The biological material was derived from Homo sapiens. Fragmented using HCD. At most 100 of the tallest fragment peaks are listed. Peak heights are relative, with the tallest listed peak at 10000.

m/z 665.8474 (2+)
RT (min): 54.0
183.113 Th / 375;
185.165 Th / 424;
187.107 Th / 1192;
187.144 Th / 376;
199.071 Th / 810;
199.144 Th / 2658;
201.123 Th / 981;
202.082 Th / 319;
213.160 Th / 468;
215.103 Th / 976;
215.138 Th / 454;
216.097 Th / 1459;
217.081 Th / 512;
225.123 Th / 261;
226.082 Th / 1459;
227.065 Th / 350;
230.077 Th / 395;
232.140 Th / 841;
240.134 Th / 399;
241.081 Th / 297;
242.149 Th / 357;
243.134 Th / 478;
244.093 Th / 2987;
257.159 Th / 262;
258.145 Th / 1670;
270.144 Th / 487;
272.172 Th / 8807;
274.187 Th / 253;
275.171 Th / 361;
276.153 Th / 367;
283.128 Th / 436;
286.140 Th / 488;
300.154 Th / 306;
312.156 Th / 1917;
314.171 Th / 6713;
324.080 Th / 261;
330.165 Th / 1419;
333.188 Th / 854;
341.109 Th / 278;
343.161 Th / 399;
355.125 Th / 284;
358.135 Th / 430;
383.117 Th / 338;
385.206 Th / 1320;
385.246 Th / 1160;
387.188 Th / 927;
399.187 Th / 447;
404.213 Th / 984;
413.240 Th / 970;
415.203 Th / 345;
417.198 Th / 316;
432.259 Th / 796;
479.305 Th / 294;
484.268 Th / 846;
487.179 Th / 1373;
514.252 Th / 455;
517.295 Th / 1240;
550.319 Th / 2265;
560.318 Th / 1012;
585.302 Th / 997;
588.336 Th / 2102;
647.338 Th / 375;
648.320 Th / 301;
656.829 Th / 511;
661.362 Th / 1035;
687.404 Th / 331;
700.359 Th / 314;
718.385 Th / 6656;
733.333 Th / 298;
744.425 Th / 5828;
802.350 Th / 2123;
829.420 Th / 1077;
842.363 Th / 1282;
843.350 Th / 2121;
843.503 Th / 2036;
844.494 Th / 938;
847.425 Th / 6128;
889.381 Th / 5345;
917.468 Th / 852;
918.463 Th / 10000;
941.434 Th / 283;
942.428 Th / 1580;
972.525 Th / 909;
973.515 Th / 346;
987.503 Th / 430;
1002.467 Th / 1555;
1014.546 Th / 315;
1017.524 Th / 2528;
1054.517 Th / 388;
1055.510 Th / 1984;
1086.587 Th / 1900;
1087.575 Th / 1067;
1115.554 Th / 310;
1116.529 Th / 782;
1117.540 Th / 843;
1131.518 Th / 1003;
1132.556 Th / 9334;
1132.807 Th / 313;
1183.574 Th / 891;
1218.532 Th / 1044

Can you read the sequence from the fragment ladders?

A neutral mass of 1329.680 Da follows from the precursor at m/z 665.8474 with charge 2+.

y-ion ladder, read starting at the C-terminus, from H2O plus a proton (19.018):
y2 232.140: +213.122 = a mass that would fit G + R, or N + V
y3 333.188: +101.048 = T
y4 432.259: +99.071 = V
y5 560.318: +128.059 = Q
y6 661.362: +101.044 = T
y7 718.385: +57.023 = G
y8 847.425: +129.040 = a mass that would fit E
y9 918.463: +71.038 = A
y10 1017.524: +99.061 = V
y11 1132.556: +115.032 = D
Taking the last y ion from MH+ leaves 198.13 = a mass that would fit V + V

The b series is read from the N-terminus and starts from a proton (1.007):
b2 199.144: +198.137 = a mass that would fit V + V
b3 314.171: +115.027 = D
b4 413.240: +99.069 = V

Sequence with mass gaps: [gap 198.137]DVA[gap 129.040]GTQVT[gap 213.122].

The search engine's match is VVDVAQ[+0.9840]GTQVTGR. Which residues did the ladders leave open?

VV accounts for the 198.137 gap (calc. 198.137).
Q[+0.9840] accounts for the 129.040 gap (calc. 129.043).
GR accounts for the 213.122 gap (calc. 213.123).
The whole peptide comes to 1329.689 Da, against 1329.680 measured.

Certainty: 0.99
Assignments:
199.144: b2
232.140: y2
240.134: VTG-H2O internal
258.145: VTG internal
286.140: DVA internal
300.154: VAQ[+0.9840] internal
314.171: b3
333.188: y3
385.206: VDVA internal
385.246: a4
413.240: b4
432.259: y4
560.318: y5
661.362: y6
718.385: y7
829.420: y8-H2O
847.425: y8
918.463: y9
1017.524: y10
1132.556: y11